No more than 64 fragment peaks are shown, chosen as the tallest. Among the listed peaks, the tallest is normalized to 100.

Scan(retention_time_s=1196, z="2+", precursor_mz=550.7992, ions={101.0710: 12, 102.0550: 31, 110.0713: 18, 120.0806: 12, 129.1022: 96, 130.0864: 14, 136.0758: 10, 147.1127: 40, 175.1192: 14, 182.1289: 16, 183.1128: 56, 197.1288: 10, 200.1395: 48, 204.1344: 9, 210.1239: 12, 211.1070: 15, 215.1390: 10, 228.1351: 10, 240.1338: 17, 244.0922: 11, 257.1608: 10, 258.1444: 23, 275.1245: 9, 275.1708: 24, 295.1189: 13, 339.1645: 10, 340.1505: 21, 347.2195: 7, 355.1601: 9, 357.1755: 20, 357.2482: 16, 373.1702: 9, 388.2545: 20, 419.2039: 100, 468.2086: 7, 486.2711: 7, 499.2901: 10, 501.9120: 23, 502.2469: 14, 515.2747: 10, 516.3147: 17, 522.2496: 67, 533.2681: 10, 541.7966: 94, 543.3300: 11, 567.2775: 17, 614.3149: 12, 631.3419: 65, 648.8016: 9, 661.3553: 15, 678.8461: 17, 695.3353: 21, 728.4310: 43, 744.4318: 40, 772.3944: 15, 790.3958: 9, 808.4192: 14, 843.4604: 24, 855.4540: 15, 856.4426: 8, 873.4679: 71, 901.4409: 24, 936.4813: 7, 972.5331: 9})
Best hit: QVEIDQLQK, probability 90%
PTMs: none | Formula: C47H81N13O17 | Calculated mass: 1099.5873 Da | Explained intensity: 56% | Bond coverage: 8 of 8 | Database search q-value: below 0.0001 | Source protein: Cell division protein FtsX (Celly_0903, F0RDI7) | Protein's organism: Cellulophaga lytica | Residues whose order the peaks leave open: none
Interpreted peaks: y1 147.1127, y2 275.1708, y3 388.2545, y4 516.3147, y5 631.3419, y6 744.4318, y7 873.4679, y8 972.5331, b2 228.1351, b3 357.1755, y1-H2O 129.1022, y1-NH3 130.0864, y2-H2O 257.1608, y2-NH3 258.1444, y4-NH3 499.2901, y5-NH3 614.3149, y7-H2O 855.4540, y7-NH3 856.4426, b2-H2O 210.1239, b2-NH3 211.1070, b3-H2O 339.1645, b3-NH3 340.1505, b5-H2O 567.2775, b6-H2O 695.3353, b7-H2O 808.4192, b8-H2O 936.4813, a1 101.0710, a2 200.1395, parent-H2O^2+ 541.7966, internal DQ 244.0922, imm(E) 102.0550

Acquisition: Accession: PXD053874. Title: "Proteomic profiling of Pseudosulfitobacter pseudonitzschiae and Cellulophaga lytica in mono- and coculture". The study covers Cellulophaga lytica and Pseudosulfitobacter pseudonitzschiae. Experimental condition: material: cells from agar colonies; medium: RMAR agar (1.2% agar). The protein sample was treated with trypsin for digestion. Spectra were recorded on Orbitrap Exploris 480 using HCD fragmentation.